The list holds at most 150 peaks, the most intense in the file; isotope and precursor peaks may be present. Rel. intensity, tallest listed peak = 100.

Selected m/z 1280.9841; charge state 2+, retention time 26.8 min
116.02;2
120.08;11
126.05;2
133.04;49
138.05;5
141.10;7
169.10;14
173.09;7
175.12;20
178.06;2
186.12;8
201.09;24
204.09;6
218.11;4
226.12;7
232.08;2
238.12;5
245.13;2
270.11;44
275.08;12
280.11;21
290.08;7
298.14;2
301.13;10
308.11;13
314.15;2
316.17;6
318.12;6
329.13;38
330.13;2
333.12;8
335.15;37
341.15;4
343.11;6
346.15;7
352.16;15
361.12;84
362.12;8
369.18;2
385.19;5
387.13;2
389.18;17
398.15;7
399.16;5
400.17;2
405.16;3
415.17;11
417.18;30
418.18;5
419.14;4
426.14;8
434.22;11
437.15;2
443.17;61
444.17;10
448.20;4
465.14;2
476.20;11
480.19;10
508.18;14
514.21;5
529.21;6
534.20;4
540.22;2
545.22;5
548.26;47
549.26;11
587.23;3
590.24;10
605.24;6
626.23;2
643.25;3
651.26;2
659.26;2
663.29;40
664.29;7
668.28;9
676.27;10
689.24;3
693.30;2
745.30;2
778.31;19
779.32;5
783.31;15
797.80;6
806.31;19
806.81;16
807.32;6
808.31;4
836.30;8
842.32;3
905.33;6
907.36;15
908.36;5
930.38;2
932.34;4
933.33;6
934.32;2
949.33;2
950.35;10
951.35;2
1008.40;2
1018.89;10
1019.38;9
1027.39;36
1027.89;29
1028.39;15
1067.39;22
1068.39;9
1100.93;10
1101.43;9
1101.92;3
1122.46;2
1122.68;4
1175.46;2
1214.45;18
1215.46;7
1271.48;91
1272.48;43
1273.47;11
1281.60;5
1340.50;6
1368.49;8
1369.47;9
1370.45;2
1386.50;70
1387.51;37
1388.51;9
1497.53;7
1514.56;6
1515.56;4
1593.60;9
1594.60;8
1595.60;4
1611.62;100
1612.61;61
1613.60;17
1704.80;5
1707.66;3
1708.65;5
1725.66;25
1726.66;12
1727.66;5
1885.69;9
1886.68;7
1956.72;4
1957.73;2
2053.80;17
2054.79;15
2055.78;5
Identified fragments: y1 +R at 175.12 | y2 +C(cam) at 335.15 | y3 +V at 434.22 | y4 +N at 548.26 | y5 +D at 663.29 | y6 +D at 778.31 | y7 +E at 907.36 | y8 +C(cam) at 1067.39 | y9 +F at 1214.45 | y10 +G at 1271.48 | y11 +N(deam) at 1386.50 | y12 +Q at 1514.56 | y13 +P at 1611.62 | y13++ at 806.31 | y14 +N at 1725.66 | y15 +C(cam) at 1885.69 | y16 +A at 1956.72 | y17++ +P at 1027.39 | y18++ +F at 1100.93 | b2 +AE at 201.09 | b3 +C(cam) at 361.12 | b4 +F at 508.18 | b5 +P at 605.24 | b6 +A at 676.27 | b7 +C(cam) at 836.30 | b8 +N at 950.35 | b10 +PQ at 1175.46 | y2-NH3 at 318.12 | y11-H2O at 1368.49 | y11-NH3 at 1369.47 | y12-NH3 at 1497.53 | y13-H2O at 1593.60 | y13-NH3++ at 797.80 | y17-NH3++ at 1018.89 | b3-H2O at 343.11 | b5-H2O at 587.23 | b8-H2O at 932.34 | b8-NH3 at 933.33 | a2 at 173.09 | a3 at 333.12 | a4 at 480.19 | a7 at 808.31 | int. PA-CO at 141.10 | int. PA at 169.10 | int. PQ at 226.12 | int. AC(cam) at 232.08 | int. FP at 245.13 | int. C(cam)N at 275.08 | int. C(cam)F-CO at 280.11 | int. EC(cam) at 290.08 | int. C(cam)F at 308.11 | int. FPA at 316.17 | int. PAC(cam) at 329.13 | int. PQN(deam) at 341.15 | int. C(cam)FP at 405.16 | int. EC(cam)F-H2O at 419.14 | int. EC(cam)F at 437.15 | int. PAC(cam)N at 443.17 | int. C(cam)FPA at 476.20 | int. EC(cam)FP at 534.20 | int. PAC(cam)NP at 540.22 | int. PAC(cam)NPQ at 668.28 | Imm-F at 120.08 | Imm-C(cam) at 133.04 | int. PAC(cam) iso1 at 330.13 | b3 iso1 at 362.12 | y4 iso1 at 549.26 | y5 iso1 at 664.29 | y6 iso1 at 779.32 | y13++ iso1 at 806.81 | y13++ iso2 at 807.32 | y7 iso1 at 908.36 | b8 iso1 at 951.35 | y17++ iso1 at 1027.89 | y17++ iso2 at 1028.39 | y8 iso1 at 1068.39 | y18++ iso1 at 1101.43 | y18++ iso2 at 1101.92 | y9 iso1 at 1215.46 | y10 iso1 at 1272.48 | y11 iso1 at 1387.51 | y11 iso2 at 1388.51 | y12 iso1 at 1515.56 | y13-H2O iso1 at 1594.60 | y13-H2O iso2 at 1595.60 | y13 iso1 at 1612.61 | y13 iso2 at 1613.60 | y14 iso1 at 1726.66 | y14 iso2 at 1727.66 | y16 iso1 at 1957.73
Peptide: AEC(cam)FPAC(cam)NPQN(deam)GFC(cam)EDDNVC(cam)R
Assignment confidence: high, 99%
Mods: carbamidomethylation on C3, carbamidomethylation on C7, deamidation on N11, carbamidomethylation on C14 and carbamidomethylation on C20; Molecular formula: C102H149N31O39S4; Theoretical neutral mass: 2559.9512 Da; Precursor error: +1.0 ppm; Intensity explained: 79%; Bond coverage: 19 of 20

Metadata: The specimen is from Homo sapiens. The sample: material: urine; clinical group: healthy; extract: protein fraction (ultrafiltration retentate, digested); fraction: fraction 3-5; method: LC-MS/MS, Q Exactive. Fragmentation was done with HCD.